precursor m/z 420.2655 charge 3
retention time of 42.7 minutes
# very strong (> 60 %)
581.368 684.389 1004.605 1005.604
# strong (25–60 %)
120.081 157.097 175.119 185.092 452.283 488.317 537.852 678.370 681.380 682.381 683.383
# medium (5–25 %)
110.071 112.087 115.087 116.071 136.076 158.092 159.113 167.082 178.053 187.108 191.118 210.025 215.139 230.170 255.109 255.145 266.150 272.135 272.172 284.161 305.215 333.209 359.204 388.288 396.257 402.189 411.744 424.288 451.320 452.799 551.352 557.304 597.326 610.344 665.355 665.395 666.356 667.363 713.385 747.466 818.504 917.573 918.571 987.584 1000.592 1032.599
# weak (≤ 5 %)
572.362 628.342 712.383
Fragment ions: 581.37 -> y8 2+ | 175.12 -> y1 | 537.85 -> y7 2+ | 488.32 -> y6 2+ | 157.10 -> a2 | 185.09 -> b2 | 167.08 -> b2-H2O | 452.80 -> y5 2+ | 112.09 -> R-NH3 immonium | 305.22 -> cleaved tag | 272.17 -> y2 | 396.26 -> y4 2+ | 158.09 -> y1-NH3 | 255.15 -> y2-NH3 | 359.20 -> y3 | 266.15 -> b3-H2O | 284.16 -> b3 | 572.36 -> y8-H2O 2+
Candidate sequences:
1) PSVALK(tmtpro)SPR - 99%
Modifications: a TMTpro tag on K6 | Elemental formula: C50[13C]7H100N14[15N]2O15 | Calculated mass: 1257.7730 Da | Cleavages seen: 8 of 8 | Source protein: Sterol carrier protein 2 (Scp2, P32020) | Taxon: Mus musculus | Neutral mass: 1257.775 Da

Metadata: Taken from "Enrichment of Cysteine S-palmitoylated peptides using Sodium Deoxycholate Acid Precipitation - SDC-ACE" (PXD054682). The study's record names Acyrthosiphon pisum and Mus musculus. The sample: material: tissue membrane protein fraction (pooled TMT mix of six tissues); tmt channels: kidney, heart, brain, liver, brown adipose tissue, white adipose tissue (2 replicates each), tissue mixture; extract: SDC-ACE enriched de-palmitoylated peptides; method: TMTpro labelling, high pH RP fractionation, Orbitrap Exploris 480, HCD; fraction: high pH fraction 04. Digested with trypsin. Ion dissociation was performed by HCD.